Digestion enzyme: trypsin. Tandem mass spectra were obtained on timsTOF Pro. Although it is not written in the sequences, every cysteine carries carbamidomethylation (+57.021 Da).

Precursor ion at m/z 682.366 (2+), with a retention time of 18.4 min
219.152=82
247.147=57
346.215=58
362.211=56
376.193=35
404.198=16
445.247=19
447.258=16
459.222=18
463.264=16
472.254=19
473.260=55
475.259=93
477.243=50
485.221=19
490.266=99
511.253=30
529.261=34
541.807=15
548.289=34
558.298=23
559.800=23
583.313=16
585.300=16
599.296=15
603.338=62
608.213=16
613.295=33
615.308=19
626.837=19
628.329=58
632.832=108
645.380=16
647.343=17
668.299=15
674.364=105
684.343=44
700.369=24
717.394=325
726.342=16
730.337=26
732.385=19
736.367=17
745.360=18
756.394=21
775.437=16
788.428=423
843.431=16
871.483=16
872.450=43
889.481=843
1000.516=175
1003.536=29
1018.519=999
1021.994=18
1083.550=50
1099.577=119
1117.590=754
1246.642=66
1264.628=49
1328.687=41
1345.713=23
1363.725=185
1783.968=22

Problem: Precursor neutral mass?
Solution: 1362.717 Da, from (m/z − 1.00728) × 2.

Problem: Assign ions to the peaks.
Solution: 362.21 [y3], 490.27 [y4], 717.39 [y6], 788.43 [y7], 889.48 [y8], 445.25 [y8²⁺], 1018.52 [y9], 1117.59 [y10], 632.83 [y11²⁺], 247.15 [b2], 346.22 [b3], 475.26 [b4], 647.34 [b6], 472.25 [y4-H2O], 700.37 [y6-NH3], 871.48 [y8-H2O], 872.45 [y8-NH3], 1000.52 [y9-H2O], 1099.58 [y10-H2O], 1246.64 [y11-H2O], 558.30 [b5-H2O], 219.15 [a2], 1363.73 [p]

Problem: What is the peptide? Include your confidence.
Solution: VFVETANLQSQK - confident

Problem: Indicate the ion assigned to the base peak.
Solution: What appears at m/z 1018.519 is y9, namely the last 9 residues (ETANLQSQK), charge 1+.